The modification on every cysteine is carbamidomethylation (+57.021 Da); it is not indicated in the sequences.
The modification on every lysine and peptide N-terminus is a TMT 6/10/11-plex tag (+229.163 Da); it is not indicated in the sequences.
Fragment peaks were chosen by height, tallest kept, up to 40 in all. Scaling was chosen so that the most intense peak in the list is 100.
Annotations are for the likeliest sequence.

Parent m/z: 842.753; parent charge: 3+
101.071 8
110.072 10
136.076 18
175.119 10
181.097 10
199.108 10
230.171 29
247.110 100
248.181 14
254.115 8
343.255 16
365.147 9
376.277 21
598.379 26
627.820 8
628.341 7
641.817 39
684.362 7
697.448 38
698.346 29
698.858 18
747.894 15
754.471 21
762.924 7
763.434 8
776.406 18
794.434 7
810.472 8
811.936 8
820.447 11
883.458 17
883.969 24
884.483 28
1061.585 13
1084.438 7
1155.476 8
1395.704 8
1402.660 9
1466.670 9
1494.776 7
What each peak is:
247.110: y(2)
794.434: b(5)
641.817: b(10)++
1395.704: b(11)
698.346: b(11)++
1494.776: b(12)
747.894: b(12)++
776.406: b(13)++
883.458: b(15)++
101.071: imm Q
110.072: imm H
230.171: tag ion
Proposed peptide: VQAEHSESGQLVGVDLNTGEPM, probable, 90%
PTMs: only the fixed ones; Molecular formula: C103[13C]4H173N28[15N]O39S; Calculated monoisotopic mass: 2525.2271 Da; Share of listed intensity explained: 43%; Bond coverage: 7 of 21; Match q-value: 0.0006; Termini: one end was not made by the enzyme; Stretches of unproven order: V1-H5, S6-Q10, V14-D15, L16-E20, P21-M22

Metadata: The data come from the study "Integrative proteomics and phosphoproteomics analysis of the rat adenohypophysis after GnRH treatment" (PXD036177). Taxon: Rattus norvegicus. Conditions of this sample: material: adenohypophysis; multiplexed conditions: negative control and GnRH (gonadorelin) treated. The peptides come from proteins digested with trypsin. Peptides were fragmented with HCD and the spectra were recorded on Q Exactive HF.